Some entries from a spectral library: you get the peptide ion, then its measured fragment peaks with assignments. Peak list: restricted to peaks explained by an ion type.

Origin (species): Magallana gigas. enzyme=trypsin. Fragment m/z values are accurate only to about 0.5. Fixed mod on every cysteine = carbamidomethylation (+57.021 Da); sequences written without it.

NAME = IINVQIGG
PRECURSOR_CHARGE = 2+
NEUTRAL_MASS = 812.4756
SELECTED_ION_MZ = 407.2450
peak_mz | relative abundance | Ion
---: | ---: | ---:
133.1 | 17.4 | y(2)
199.2 | 53.0 | a(2)
246.2 | 51.0 | y(3)
341.3 | 21.7 | b(3)
374.3 | 58.0 | y(4)
398.6 | 54.4 | parent-H2O^2
440.4 | 55.0 | b(4)
441.4 | 5.1 | b(4) 13C
473.3 | 8.0 | y(5)
568.4 | 91.1 | b(5)
569.3 | 5.6 | b(5) 13C
664.5 | 7.9 | b(6)-NH3
681.5 | 100.0 | b(6)
682.6 | 4.6 | b(6) 13C
738.6 | 8.0 | b(7)
$$$$
Confidence in the match: high

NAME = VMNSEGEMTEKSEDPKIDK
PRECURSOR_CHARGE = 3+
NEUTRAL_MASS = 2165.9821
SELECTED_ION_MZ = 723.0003
peak_mz | relative abundance | Ion
---: | ---: | ---:
231.1 | 2.5 | b(2)
561.2 | 2.4 | b(5)
600.3 | 11.1 | y(5)
601.3 | 4.0 | y(5) 13C
646.3 | 12.5 | y(17)^3
690.1 | 9.9 | y(18)^3
711.2 | 10.7 | y(12)^2
784.5 | 5.1 | b(14)^2
804.0 | 20.8 | y(14)^2
859.5 | 2.5 | y(15)-H2O^2
868.5 | 11.9 | y(15)^2
912.1 | 18.8 | y(16)^2
960.1 | 13.2 | y(17)-H2O^2
969.1 | 100.0 | y(17)^2
1011.1 | 2.5 | b(18)^2
1034.6 | 12.1 | y(18)^2
$$$$
Confidence in the match: high

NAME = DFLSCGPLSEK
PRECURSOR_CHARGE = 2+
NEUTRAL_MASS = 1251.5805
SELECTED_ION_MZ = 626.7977
peak_mz | relative abundance | Ion
---: | ---: | ---:
235.2 | 24.6 | a(2)
263.2 | 28.3 | b(2)
363.3 | 21.9 | y(3)
376.3 | 18.2 | b(3)
463.3 | 13.1 | b(4)
495.8 | 54.7 | y(9)^2
569.4 | 9.0 | y(10)^2
573.4 | 11.8 | y(5)
617.8 | 49.6 | parent-H2O^2
790.4 | 37.0 | y(7)
877.4 | 100.0 | y(8)
878.4 | 22.1 | y(8) 13C
890.4 | 16.1 | b(8)
977.5 | 9.5 | b(9)
990.5 | 38.1 | y(9)
991.5 | 11.9 | y(9) 13C
$$$$
Confidence in the match: high

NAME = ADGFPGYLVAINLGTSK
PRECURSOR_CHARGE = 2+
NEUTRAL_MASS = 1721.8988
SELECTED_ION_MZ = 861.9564
peak_mz | relative abundance | Ion
---: | ---: | ---:
363.3 | 7.6 | a(4)
391.3 | 4.3 | b(4)
505.3 | 2.6 | y(5)
601.4 | 3.0 | y(6)-H2O
619.4 | 18.1 | y(6)
620.4 | 3.7 | y(6) 13C
667.1 | 100.0 | y(13)^2
708.4 | 7.7 | b(7)
709.5 | 2.8 | b(7) 13C
732.5 | 13.3 | y(7)
733.5 | 4.9 | y(7) 13C
740.7 | 8.5 | y(14)^2
803.6 | 29.2 | y(8)
804.5 | 13.0 | y(8) 13C
821.5 | 7.6 | b(8)
822.4 | 3.6 | b(8) 13C
853.2 | 8.9 | parent-H2O^2
902.6 | 24.8 | y(9)
903.6 | 12.6 | y(9) 13C
920.4 | 9.2 | b(9)
921.5 | 4.5 | b(9) 13C
973.6 | 2.0 | b(10)-H2O
991.5 | 5.8 | b(10)
992.4 | 2.1 | b(10) 13C
1015.7 | 17.8 | y(10)
1016.7 | 9.7 | y(10) 13C
1086.6 | 3.0 | b(11)-H2O
1104.6 | 6.2 | b(11)
1105.6 | 4.5 | b(11) 13C
1178.7 | 3.7 | y(11)
1179.8 | 2.2 | y(11) 13C
1235.7 | 5.2 | y(12)
1331.8 | 2.3 | b(13)
1332.8 | 55.3 | y(13)
1333.8 | 34.6 | y(13) 13C
$$$$
Confidence in the match: high

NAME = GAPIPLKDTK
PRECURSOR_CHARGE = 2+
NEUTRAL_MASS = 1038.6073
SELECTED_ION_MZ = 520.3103
peak_mz | relative abundance | Ion
---: | ---: | ---:
226.1 | 6.5 | b(3)
230.1 | 6.5 | y(2)-H2O
248.2 | 46.5 | y(2)
311.3 | 6.5 | a(4)
339.2 | 6.2 | b(4)
345.3 | 2.6 | y(3)-H2O
456.4 | 100.0 | y(8)^2
491.3 | 2.6 | y(4)
511.0 | 23.7 | parent-H2O^2
604.3 | 2.8 | y(5)
683.3 | 6.8 | y(6)-H2O
701.4 | 73.9 | y(6)
702.4 | 30.7 | y(6) 13C
774.4 | 7.5 | b(8)-H2O
792.4 | 83.5 | b(8)
793.4 | 26.9 | b(8) 13C
814.5 | 2.1 | y(7)
911.5 | 6.8 | y(8)
912.6 | 3.1 | y(8) 13C
$$$$
Confidence in the match: high